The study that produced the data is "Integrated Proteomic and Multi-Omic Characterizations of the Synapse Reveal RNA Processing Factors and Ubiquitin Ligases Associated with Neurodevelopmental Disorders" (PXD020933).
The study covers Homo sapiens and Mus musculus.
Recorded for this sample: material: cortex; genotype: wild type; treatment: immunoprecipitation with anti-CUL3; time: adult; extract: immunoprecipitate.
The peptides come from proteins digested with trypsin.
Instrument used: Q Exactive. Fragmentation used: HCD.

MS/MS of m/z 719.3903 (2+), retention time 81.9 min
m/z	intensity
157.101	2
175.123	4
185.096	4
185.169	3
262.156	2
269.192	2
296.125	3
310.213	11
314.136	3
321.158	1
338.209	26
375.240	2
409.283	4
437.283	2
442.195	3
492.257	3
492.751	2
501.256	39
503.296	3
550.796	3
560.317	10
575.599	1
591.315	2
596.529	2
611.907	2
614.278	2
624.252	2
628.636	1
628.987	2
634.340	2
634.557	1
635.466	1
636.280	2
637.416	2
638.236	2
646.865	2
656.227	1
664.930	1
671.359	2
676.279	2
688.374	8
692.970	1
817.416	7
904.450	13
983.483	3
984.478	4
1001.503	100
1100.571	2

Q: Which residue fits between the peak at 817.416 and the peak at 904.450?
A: The observed gap, 87.034, agrees with the residue mass of serine (S), 87.032.

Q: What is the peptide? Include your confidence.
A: [Gln->pyro-Glu]-QLIVPSEQGGALSR [0.99]

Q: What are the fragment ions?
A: internal PSE-H2O (296.125), a3 (310.213), internal PSE (314.136), b3 (338.209), y3 (375.240), a4 (409.283), b4 (437.283), internal PSEQ (442.195), y10-H2O²⁺ (492.257), y10²⁺ (501.256), y5 (503.296), y11²⁺ (550.796), y6 (560.317), y7 (688.374), y8 (817.416), y9 (904.450), y10-H2O (983.483), y10-NH3 (984.478), y10 (1001.503), y11 (1100.571)

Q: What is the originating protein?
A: AP-3 complex subunit beta-2 (AP3B2, Q13367, Homo sapiens), residues 584 to 597; number of other genes with the same peptide: 1.

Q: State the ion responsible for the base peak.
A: m/z 1001.503 is y10: the last 10 residues (PSEQGGALSR), charge 1+.

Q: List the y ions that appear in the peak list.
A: y3, y5, y6, y7, y8, y9, y10 and y11.

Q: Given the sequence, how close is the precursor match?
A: +2.6 ppm, based on a calculated m/z of 719.3884.